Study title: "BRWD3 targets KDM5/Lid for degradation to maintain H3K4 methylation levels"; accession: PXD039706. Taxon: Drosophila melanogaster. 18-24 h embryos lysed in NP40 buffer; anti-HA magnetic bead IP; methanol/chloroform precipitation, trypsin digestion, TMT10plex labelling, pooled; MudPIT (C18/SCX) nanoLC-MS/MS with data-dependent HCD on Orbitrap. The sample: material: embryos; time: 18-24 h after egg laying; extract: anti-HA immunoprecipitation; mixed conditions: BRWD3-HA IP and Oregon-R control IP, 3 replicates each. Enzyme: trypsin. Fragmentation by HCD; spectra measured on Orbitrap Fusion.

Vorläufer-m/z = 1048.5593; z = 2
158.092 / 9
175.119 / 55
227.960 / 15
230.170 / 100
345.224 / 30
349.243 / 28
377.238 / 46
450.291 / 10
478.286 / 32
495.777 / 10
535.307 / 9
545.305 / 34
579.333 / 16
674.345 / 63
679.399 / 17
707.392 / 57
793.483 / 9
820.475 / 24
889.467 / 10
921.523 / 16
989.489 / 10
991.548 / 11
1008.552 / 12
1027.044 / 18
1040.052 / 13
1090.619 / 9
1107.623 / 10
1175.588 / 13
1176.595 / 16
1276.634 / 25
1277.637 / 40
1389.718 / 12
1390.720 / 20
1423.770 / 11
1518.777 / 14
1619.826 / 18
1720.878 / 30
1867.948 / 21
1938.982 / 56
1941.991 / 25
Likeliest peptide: (+229.16)-FTTQITSVTVDEAEAVR
Match confidence: confident, 99%
Modified residues: a TMT 6/10/11-plex tag on the N-terminus; Chemical formula: C88[13C]4H151N22[15N]O32; Mass error: +1.9 ppm; Share of listed intensity explained: 69%; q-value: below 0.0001; Neutral mass: 2095.104 Da
Labelled peaks: y(1) = 175.119, y(3) = 345.224, y(5) = 545.305, y(6) = 674.345, y(9) = 989.489, y(11) = 1175.588, y(12) = 1276.634, y(13) = 1389.718, b(1) = 377.238, b(2) = 478.286, b(3) = 579.333, b(4) = 707.392, b(5) = 820.475, b(6) = 921.523, b(7) = 1008.552, b(8) = 1107.623, y(1)-NH3 = 158.092, a(1) = 349.243, a(2) = 450.291, a(4) = 679.399, p-NH3++ = 1040.052, whole tag = 230.170, y(11) M+1 = 1176.595, y(13) M+1 = 1390.720